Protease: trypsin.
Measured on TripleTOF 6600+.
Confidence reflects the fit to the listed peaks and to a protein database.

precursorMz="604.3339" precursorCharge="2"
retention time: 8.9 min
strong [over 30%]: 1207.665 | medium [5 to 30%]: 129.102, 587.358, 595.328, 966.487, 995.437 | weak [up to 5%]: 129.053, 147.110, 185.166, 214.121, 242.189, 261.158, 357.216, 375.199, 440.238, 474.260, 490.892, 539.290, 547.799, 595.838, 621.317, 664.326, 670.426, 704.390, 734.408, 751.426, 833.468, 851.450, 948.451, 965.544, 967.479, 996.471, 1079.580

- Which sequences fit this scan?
  LKDTYIVNNK
Confidence: 0.90
Alternative assignments: none in contention

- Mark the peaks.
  [(129.102, "y1-H2O"), (242.189, "b2"), (261.158, "y2"), (357.216, "b3"), (375.199, "y3"), (474.260, "y4"), (539.290, "y9-NH3(2+)"), (547.799, "y9(2+)"), (587.358, "y5"), (595.328, "prec-H2O(2+)"), (621.317, "b5"), (734.408, "b6"), (833.468, "b7"), (851.450, "y7"), (966.487, "y8"), (1207.665, "prec")]

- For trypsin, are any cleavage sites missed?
  The chain stayed uncut after K2, which makes 1.

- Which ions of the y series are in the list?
  y2, y3, y4, y5, y7, y8 and y9.

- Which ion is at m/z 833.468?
  What appears at m/z 833.468 is b7, namely the first 7 residues (LKDTYIV), charge 1+.